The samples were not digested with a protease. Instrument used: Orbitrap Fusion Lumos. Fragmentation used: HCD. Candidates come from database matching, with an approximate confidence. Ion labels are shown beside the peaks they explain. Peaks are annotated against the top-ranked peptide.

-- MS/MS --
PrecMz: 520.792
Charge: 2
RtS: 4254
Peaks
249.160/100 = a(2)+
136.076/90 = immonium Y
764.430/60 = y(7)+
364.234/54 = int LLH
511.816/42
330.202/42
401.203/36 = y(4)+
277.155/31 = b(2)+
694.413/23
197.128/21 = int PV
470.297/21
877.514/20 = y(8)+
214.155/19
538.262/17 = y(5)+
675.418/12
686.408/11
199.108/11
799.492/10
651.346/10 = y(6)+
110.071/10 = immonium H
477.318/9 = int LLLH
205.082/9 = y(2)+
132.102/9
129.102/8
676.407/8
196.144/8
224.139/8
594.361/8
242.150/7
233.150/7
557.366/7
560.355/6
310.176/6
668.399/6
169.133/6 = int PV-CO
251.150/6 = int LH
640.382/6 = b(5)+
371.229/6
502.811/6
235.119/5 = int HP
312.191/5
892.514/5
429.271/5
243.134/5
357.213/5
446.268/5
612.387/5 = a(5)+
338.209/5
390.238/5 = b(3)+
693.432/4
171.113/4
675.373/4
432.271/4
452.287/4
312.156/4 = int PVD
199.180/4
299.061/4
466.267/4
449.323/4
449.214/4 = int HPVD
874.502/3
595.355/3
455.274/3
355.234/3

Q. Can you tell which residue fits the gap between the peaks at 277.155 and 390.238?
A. A difference of 113.083 is observed; it matches leucine or isoleucine (L/I), residue mass 113.084.

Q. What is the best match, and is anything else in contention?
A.
1. YLLLHPVDA - firm
Looks chimeric with: QLLEKVPTL, charge 2, m/z 520.82; its peaks: y(1)+ 132.102, y(2)+ 233.150, b(2)+ 242.150, y(3)+ 330.202, b(3)+ 355.234, y(4)+ 429.271, y(5)+ 557.366, y(6)+ 686.408, y(7)+ 799.492